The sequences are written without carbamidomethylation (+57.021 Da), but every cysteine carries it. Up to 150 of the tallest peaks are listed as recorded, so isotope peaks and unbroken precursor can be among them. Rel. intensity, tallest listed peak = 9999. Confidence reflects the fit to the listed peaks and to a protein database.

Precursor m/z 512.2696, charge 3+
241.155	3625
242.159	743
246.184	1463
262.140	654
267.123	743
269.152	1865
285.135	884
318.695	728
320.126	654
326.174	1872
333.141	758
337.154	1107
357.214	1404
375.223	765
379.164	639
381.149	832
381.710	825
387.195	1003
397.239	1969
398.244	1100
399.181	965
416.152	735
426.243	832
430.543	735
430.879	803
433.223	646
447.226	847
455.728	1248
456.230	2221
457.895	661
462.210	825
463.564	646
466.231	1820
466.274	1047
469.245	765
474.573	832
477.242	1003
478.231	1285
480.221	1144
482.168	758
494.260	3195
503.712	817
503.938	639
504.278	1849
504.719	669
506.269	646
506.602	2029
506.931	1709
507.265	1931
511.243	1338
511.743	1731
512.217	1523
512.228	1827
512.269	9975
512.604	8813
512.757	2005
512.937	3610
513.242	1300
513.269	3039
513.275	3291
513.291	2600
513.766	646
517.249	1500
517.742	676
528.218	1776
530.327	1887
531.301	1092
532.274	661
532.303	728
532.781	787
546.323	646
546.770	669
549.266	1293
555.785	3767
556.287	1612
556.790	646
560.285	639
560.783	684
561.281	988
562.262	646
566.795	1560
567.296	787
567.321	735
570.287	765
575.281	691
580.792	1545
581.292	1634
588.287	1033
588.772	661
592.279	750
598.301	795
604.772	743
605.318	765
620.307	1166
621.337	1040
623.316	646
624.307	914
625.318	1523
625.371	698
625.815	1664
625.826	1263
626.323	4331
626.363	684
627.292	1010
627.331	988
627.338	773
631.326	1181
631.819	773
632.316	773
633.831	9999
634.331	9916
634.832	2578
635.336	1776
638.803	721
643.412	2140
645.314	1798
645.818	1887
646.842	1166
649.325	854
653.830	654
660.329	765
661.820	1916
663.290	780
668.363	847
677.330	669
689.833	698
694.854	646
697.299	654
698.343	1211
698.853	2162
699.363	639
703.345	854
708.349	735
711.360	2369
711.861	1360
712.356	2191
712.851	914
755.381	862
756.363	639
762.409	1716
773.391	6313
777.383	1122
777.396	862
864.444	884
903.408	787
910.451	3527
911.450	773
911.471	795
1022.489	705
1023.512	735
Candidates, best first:
1) LDGVTLYFNHEVK [0.90]
PTMs: none
Formula: C71H107N17O21
Calculated mass: 1533.7827 Da
Matched intensity: 31%
Order not fixed by the main ion series: D2-Y7
Interpreted peaks: 246.184 (y2); 357.214 (y3-H2O); 375.223 (y3); 387.195 (y6++); 399.181 (int(FNH)); 474.573 (y12+++); 480.221 (int(NHEV)); 506.269 (precursor-H2O+++); 506.602 (precursor-NH3+++); 512.269 (precursor+++); 512.604 (precursor+++ M+1); 512.937 (precursor+++ M+2); 513.269 (precursor+++ M+3); 513.275 (precursor+++ M+3); 528.218 (int(FNHE)); 566.795 (y9-H2O++); 567.296 (y9-H2O++ M+1); 580.792 (b10++); 581.292 (b10++ M+1); 626.323 (y5); 627.331 (y5 M+1); 645.314 (b11++); 645.818 (b11++ M+1); 694.854 (b12++); 711.360 (y12++); 711.861 (y12++ M+1); 755.381 (y6-H2O); 756.363 (y6-NH3); 762.409 (b7); 773.391 (y6); 1023.512 (b9)

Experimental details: The sample material stems from Flavobacterium sp. F52. Recorded for this sample: material: whole cells; medium: minimal A medium with glucose. Enzyme: trypsin. Spectrometer: Orbitrap Fusion.